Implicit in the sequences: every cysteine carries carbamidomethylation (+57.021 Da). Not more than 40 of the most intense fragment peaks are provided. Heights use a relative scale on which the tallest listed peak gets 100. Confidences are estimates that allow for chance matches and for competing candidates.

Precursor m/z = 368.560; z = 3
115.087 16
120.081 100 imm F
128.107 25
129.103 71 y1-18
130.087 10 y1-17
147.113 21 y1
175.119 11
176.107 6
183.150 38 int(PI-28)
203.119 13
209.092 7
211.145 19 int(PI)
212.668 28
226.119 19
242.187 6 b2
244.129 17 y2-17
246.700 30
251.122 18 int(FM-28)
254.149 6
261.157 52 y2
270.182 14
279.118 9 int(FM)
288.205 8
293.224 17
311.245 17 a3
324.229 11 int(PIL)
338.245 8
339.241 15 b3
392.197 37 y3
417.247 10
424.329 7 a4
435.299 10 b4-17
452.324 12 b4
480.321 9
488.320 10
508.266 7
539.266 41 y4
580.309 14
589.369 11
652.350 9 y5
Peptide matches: {"IKPILFMNK": "99%"}
Modifications: none | Theoretical neutral mass: 1102.6573 Da | Matched intensity: 66% | Bond coverage: 7 of 8 | Observed mass: 1102.658 Da | Residues the ladder does not order: I1-K2

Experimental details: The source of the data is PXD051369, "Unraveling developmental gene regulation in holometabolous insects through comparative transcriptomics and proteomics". The sample derives from Bombyx mori. Conditions of this sample: material: whole animal; time: pupa, day 3 post-pupation; stage: pupa. Digestion enzyme: trypsin. Setup: Orbitrap Exploris 480, HCD.